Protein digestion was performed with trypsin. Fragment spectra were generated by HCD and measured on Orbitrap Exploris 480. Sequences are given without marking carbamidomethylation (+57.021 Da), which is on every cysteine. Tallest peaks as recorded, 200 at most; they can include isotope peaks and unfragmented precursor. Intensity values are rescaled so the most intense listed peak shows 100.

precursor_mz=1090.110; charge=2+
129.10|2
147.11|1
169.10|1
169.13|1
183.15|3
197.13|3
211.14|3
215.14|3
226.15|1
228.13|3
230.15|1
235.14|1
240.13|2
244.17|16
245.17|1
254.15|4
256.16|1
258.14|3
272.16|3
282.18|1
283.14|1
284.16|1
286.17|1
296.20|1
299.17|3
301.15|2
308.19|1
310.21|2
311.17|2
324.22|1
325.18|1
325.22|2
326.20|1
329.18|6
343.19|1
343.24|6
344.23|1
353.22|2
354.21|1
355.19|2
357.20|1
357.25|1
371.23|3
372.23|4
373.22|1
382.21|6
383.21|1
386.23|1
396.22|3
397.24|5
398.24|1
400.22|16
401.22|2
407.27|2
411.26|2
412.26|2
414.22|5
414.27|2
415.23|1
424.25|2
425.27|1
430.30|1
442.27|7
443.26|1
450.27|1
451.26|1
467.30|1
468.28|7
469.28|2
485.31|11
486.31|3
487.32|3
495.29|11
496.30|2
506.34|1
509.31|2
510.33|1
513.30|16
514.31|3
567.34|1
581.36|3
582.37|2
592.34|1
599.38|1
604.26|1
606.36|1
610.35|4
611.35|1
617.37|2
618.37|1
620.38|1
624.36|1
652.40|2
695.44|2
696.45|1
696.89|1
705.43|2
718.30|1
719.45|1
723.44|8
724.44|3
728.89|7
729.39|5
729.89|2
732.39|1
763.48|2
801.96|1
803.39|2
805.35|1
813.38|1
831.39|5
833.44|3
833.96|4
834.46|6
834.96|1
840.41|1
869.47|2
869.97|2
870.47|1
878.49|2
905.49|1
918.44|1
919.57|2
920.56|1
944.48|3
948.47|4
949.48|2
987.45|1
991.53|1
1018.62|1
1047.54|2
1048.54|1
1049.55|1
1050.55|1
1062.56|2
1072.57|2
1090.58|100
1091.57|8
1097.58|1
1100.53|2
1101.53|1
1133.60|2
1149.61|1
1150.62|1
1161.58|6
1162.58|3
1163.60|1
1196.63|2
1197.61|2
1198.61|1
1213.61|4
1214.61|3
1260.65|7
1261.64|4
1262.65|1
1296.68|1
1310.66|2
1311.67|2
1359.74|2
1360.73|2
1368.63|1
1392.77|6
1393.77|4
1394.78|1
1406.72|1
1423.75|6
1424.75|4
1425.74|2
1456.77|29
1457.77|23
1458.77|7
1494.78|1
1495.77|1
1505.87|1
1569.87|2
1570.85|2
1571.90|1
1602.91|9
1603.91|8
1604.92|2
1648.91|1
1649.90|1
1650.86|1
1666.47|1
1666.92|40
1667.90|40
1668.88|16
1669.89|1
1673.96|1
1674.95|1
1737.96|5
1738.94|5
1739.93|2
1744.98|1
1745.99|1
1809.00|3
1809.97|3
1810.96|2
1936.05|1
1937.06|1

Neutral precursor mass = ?
2178.205 Da = 2 × (m/z − 1.00728).

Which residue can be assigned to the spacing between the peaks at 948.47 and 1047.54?
Gap: 99.07 | Match: valine (V) | Residue mass: 99.07

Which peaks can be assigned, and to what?
129.10,y1-H2O
147.11,y1
183.15,internal PL-CO
197.13,b2-H2O
211.14,internal PL
215.14,b2
226.15,y2-H2O
228.13,internal GVA
240.13,internal AAP
244.17,y2
254.15,b3-H2O
258.14,internal TGV
272.16,b3
296.20,internal PVV
299.17,internal GVAA
310.21,internal LPV
329.18,internal TGVA
353.22,b4-H2O
357.25,y3
371.23,b4
407.27,internal PLPV
412.26,internal VVNV
414.27,a5
424.25,b5-H2O
442.27,b5
443.26,b5+i
485.31,a6
486.31,a6+i
495.29,b6-H2O
496.30,b6-H2O+i
506.34,internal PLPVV
509.31,internal PVVNV
513.30,b6
514.31,b6+i
592.34,b7-H2O
610.35,b7
611.35,b7+i
617.37,y5
618.37,y5+i
620.38,internal PLPVVN
695.44,a8
696.45,a8+i
696.89,y13-CH4SO²⁺
705.43,b8-H2O
723.44,b8
724.44,b8+i
728.89,y13²⁺
729.39,y13²⁺+i
729.89,y13²⁺+2i
732.39,y6
801.96,y15-CH4SO²⁺
833.44,y7
833.96,y15²⁺
834.46,y15²⁺+i
834.96,y15²⁺+2i
869.47,y16²⁺
869.97,y16²⁺+i
870.47,y16²⁺+2i
948.47,y8
949.48,y8+i
1047.54,y9
1048.54,y9+i
1049.55,y9+2i
1050.55,y9+3i
1097.58,y10-CH4SO
1161.58,y10
1162.58,y10+i
1163.60,y10+2i
1260.65,y11
1392.77,y13-CH4SO
1393.77,y13-CH4SO+i
1394.78,y13-CH4SO+2i
1456.77,y13
1457.77,y13+i
1458.77,y13+2i
1602.91,y15-CH4SO
1603.91,y15-CH4SO+i
1604.92,y15-CH4SO+2i
1648.91,y15-H2O
1649.90,y15-H2O+i
1666.92,y15
1744.98,y17-CH4SO
1745.99,y17-CH4SO+i
1936.05,b19
1937.06,b19+i

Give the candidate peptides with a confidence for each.
LTGVAAPLPVVNVDTDM(ox)IIPK 99%

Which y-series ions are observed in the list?
y1, y2, y3, y5, y6, y7, y8, y9, y10, y11, y13, y15 and y16.

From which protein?
3-isopropylmalate dehydratase small subunit (leuD, Q1MA52, Rhizobium johnstonii), residues 7 to 27 (other genes whose proteins hold it: 1).

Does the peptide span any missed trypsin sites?
None were missed.

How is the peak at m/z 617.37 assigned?
The m/z 617.37 peak is y5, meaning the last 5 residues (MIIPK), charge 1+.